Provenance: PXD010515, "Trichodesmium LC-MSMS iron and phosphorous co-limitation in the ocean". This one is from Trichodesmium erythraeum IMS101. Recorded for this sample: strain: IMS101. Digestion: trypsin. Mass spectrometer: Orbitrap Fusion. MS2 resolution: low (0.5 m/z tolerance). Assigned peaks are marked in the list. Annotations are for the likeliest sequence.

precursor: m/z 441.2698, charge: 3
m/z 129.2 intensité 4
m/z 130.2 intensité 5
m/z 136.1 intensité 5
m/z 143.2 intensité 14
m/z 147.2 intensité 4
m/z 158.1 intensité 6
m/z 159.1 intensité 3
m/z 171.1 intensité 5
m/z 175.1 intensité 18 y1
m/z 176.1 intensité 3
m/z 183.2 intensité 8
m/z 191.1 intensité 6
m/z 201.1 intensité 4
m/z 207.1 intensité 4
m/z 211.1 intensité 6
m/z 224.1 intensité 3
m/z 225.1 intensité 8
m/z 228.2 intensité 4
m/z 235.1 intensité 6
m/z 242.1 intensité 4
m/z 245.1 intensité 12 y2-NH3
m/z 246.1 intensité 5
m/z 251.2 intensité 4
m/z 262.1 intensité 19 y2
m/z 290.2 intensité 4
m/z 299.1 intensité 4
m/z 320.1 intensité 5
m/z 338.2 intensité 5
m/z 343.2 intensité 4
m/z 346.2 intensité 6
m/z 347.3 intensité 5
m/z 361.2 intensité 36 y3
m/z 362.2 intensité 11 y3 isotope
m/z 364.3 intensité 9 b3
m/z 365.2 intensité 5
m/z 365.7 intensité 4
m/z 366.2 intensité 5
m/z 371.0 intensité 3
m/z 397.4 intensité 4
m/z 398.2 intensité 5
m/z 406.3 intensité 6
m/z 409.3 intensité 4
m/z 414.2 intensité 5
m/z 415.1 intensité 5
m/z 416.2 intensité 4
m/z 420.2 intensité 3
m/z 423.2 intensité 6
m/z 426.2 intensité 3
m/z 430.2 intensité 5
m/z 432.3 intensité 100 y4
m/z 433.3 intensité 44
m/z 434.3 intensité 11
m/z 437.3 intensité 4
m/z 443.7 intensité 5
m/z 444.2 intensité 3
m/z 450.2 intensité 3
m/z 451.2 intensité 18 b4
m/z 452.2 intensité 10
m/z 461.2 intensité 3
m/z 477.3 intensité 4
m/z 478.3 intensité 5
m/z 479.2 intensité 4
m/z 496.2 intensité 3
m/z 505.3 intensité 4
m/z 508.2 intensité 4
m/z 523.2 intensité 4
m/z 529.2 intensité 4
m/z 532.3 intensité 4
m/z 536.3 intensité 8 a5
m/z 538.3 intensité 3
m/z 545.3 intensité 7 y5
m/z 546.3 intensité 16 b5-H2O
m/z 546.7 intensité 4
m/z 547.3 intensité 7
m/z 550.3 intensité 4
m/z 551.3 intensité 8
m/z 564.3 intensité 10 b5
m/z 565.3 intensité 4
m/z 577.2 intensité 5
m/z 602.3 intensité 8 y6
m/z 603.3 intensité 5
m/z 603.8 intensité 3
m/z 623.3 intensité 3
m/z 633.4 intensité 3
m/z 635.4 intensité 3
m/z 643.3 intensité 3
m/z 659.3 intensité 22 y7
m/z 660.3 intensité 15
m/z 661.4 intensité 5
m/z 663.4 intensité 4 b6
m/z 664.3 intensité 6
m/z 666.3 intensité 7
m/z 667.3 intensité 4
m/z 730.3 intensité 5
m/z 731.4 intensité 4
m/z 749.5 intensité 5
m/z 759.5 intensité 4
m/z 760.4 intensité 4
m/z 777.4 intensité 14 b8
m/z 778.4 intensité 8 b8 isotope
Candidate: LLHSIVGGIAVSR [very high]
PTMs: none
Monoisotopic mass: 1320.7878 Da
Precursor mass error: -0.2 ppm
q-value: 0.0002
Protein: Beta-lactamase class A catalytic domain-containing protein (Tery_2711, Q111C5)
Protein positions: 198-210
Species: Trichodesmium erythraeum
Observed mass: 1320.788 Da
Order not fixed by the main ion series: L1-H3